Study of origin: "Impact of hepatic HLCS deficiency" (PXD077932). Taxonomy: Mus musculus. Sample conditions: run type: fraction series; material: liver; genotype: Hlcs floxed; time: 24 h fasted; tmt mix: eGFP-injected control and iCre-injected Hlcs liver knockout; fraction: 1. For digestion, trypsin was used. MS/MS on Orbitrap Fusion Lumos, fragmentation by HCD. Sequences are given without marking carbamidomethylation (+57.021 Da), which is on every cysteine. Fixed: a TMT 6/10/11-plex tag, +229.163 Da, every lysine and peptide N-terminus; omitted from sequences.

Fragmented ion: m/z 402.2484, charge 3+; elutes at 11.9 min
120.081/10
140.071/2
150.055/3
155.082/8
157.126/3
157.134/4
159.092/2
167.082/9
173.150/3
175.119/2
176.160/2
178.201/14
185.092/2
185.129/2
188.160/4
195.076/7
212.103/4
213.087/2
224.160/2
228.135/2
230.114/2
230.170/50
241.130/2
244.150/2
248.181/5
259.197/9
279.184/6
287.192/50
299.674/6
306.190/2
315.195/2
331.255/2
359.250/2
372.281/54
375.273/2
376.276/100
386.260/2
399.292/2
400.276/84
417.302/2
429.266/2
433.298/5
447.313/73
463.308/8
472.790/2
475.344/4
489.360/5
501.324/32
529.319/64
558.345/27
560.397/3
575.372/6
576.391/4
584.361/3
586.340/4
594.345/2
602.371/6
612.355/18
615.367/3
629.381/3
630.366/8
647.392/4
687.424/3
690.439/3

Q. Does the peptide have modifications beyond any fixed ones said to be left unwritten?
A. None.

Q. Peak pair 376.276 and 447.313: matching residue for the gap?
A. The distance between the peaks is 71.037, which fits the residue mass of alanine (A), 71.037.

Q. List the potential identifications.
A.
1) GLETQAK | 0.95

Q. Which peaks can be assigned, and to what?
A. 376.276 y1 | 447.313 y2 | 224.160 y2(2+) | 575.372 y3 | 287.192 b1 | 400.276 b2 | 529.319 b3 | 630.366 b4 | 359.250 y1-NH3 | 558.345 y3-NH3 | 612.355 b4-H2O | 259.197 a1 | 372.281 a2 | 501.324 a3 | 602.371 a4 | 212.103 int TQ-H2O | 230.114 int TQ | 230.170 intact tag

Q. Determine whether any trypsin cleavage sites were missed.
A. No site was missed.